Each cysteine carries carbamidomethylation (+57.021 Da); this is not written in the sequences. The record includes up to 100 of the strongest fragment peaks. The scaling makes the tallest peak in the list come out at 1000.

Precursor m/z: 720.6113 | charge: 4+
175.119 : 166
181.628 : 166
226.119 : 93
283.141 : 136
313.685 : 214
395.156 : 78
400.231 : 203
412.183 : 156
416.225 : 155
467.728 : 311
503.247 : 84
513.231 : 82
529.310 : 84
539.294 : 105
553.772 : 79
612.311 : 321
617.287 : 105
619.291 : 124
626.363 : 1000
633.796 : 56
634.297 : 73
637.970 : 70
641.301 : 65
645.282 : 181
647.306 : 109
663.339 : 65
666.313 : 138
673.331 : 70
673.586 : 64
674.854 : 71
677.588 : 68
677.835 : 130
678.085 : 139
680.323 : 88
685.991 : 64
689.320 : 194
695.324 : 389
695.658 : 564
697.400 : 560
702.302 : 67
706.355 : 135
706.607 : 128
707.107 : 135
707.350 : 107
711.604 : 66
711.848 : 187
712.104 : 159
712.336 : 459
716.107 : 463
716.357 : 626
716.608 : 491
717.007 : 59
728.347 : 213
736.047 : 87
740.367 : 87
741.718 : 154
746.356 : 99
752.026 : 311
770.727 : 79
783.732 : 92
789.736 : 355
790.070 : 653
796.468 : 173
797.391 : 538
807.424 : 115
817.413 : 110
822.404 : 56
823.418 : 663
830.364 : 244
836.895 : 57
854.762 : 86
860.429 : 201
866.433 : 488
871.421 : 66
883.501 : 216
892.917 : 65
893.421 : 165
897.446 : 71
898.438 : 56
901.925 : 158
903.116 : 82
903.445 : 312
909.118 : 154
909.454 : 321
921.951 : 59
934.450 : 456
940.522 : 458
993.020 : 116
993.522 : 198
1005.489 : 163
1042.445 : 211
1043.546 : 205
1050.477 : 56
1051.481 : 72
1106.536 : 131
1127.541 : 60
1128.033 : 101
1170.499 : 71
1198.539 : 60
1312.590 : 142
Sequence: GPQETGSHTGGTRPPAPSSHGSVAPLGPSR - near certain, 99%
Mods: none
Chemical formula: C120H191N41O42
Intensity explained: 60%
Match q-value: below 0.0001
Matched peaks: y1 = 175.119, y4 = 416.225, y5 = 529.310, y6 = 626.363, y6^2+ = 313.685, y7 = 697.400, y8 = 796.468, y9 = 883.501, y10 = 940.522, y11^2+ = 539.294, y14^2+ = 674.854, y17^2+ = 807.424, y21^2+ = 993.020, y22^2+ = 1043.546, y23^3+ = 741.718, y24^3+ = 770.727, y25^3+ = 789.736, y26^3+ = 823.418, y27^3+ = 866.433, y28^3+ = 909.118, y29^4+ = 706.355, b3 = 283.141, b4 = 412.183, b5 = 513.231, b13^2+ = 633.796, b19^2+ = 901.925, b20^3+ = 647.306, b21^3+ = 666.313, b22^3+ = 695.324, b23^3+ = 728.347, b24^2+ = 1127.541, b24^3+ = 752.026, b4-NH3 = 395.156, b19-H2O^2+ = 892.917, p-H2O^4+ = 716.107, p-NH3^4+ = 716.357, int PQ = 226.119, b13^2+ M+1 = 634.297, b22^3+ M+1 = 695.658, y29^4+ M+1 = 706.607, p-NH3^4+ M+1 = 716.608, y25^3+ M+1 = 790.070, y28^3+ M+1 = 909.454, y21^2+ M+1 = 993.522, b24^2+ M+1 = 1128.033

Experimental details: The sample is from Cricetulus griseus. Sample conditions: strain: CHO-K1GS (non-antibody producing); material: cell pellet; medium: CD FortiCHO with 4 mM L-glutamine; treatment: cycloheximide before harvest; dose: 100 µg/ml for 5 min; time: 96 h (exponential phase). Proteins were subjected to digestion with trypsin. Instrument used: Orbitrap Eclipse. Fragmentation used: HCD.